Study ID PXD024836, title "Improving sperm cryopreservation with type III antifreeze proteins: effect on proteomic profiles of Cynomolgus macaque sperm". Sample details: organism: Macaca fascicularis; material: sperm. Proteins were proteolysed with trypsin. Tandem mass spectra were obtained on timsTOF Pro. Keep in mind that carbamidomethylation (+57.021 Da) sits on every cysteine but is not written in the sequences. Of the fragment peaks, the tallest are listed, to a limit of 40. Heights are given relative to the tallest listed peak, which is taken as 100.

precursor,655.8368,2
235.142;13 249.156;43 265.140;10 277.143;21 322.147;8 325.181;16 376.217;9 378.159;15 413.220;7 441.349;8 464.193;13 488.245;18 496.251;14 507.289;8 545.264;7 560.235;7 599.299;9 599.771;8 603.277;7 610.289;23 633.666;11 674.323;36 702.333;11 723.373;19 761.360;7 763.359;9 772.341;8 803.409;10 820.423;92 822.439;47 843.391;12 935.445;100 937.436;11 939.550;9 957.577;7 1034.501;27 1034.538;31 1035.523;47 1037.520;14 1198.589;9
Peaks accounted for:
- a(2), 249.156
- int(PIN), 325.181
- b(3), 376.217
- int(YVD), 378.159
- int(PINY), 488.245
- y(3), 496.251
- y(9)²⁺, 599.299
- y(4), 610.289
- int(PINYW), 674.323
- y(5), 723.373
- y(6)-NH3, 803.409
- y(6), 820.423
- y(7), 935.445
- y(8), 1034.501
Peptide: LYVDPINYWK
Estimated probability: 0.99
Chemical formula: C65H91N13O16 | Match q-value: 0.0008 | Order taken from the database: Y8-K10